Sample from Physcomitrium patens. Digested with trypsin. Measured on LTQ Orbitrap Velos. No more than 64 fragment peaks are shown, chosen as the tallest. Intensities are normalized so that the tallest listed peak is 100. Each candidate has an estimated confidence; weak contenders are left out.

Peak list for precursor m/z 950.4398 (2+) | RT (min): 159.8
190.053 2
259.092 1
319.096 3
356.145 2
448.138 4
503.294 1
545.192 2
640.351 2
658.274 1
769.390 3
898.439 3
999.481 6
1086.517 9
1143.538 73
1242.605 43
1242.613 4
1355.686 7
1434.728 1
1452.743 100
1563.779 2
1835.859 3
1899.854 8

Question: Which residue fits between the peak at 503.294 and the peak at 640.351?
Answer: The interval measures 137.057 and matches histidine (H), residue mass 137.059.

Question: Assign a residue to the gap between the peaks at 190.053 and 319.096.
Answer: Observed difference: 129.043. Matching residue: glutamate (E). Residue mass: 129.043.

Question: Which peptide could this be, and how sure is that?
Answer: [+42.0106]-M[+15.9949]EEPIVGSTEEHAASVR [secure]

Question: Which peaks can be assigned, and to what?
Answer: 190.053 -> b1; 259.092 -> int EE; 319.096 -> b2; 356.145 -> int EEP; 448.138 -> b3; 503.294 -> y5; 545.192 -> b4; 640.351 -> y6; 658.274 -> b5; 769.390 -> y7; 898.439 -> y8; 999.481 -> y9; 1086.517 -> y10; 1143.538 -> y11; 1242.605 -> y12; 1355.686 -> y13; 1434.728 -> y14-18; 1452.743 -> y14; 1563.779 -> y15-18

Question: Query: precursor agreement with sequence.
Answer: With a calculated m/z of 950.4413, the error comes to -1.6 ppm.

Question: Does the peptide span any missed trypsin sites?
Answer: No missed cleavages.

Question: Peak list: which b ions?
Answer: b1, b2, b3, b4 and b5.

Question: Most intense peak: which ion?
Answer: m/z 1452.743 is due to y14, that is, the last 14 residues (PIVGSTEEHAASVR), charge 1+.